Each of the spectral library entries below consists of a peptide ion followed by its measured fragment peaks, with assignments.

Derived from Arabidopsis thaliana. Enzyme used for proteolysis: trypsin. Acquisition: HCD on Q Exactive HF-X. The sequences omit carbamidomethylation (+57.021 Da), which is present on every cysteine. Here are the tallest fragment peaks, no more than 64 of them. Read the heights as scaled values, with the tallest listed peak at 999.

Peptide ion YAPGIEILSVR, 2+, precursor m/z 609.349
101.0716, int 53 / 102.0552, int 74 imm. E / 110.0716, int 120 / 120.0808, int 999 / 127.0867, int 92
129.1023, int 145 / 133.0858, int 139 / 136.0756, int 507 imm. Y / 141.1021, int 55 / 145.0970, int 86
147.1127, int 59 / 155.0813, int 461 / 157.1335, int 112 / 159.1127, int 87 / 166.0860, int 239
169.0970, int 61 / 173.0920, int 165 / 173.1283, int 93 / 175.1189, int 260 y_1 / 183.1128, int 124
183.1496, int 73 / 185.1287, int 179 / 187.1080, int 55 / 187.1437, int 55 / 191.1176, int 84
201.0868, int 108 / 201.1225, int 84 / 207.1124, int 224 a_2 / 215.1391, int 68 / 219.1124, int 88
219.1481, int 58 / 235.1082, int 74 b_2 / 237.1226, int 93 / 238.1181, int 83 / 240.1703, int 67
243.1330, int 59 / 256.1292, int 52 / 268.1652, int 127 int PGI / 279.0975, int 74 / 283.1438, int 153
285.0091, int 53 / 300.1542, int 70 int GIE / 311.1375, int 69 / 341.1450, int 96 / 355.0694, int 249
361.2207, int 104 y_3 / 397.2077, int 135 int PGIE / 426.1636, int 127 / 474.3039, int 167 y_4 / 492.2976, int 282 y_9++
513.3503, int 59 / 581.3520, int 80 / 587.3880, int 205 y_5 / 588.3820, int 60 / 669.3179, int 63
683.3351, int 132 / 716.4294, int 336 y_6 / 753.3988, int 113 / 782.4050, int 151 / 803.3658, int 55
829.5149, int 129 y_7 / 866.4851, int 94 / 886.5354, int 308 y_8 / 983.5891, int 176 y_9
Match probability: 0.99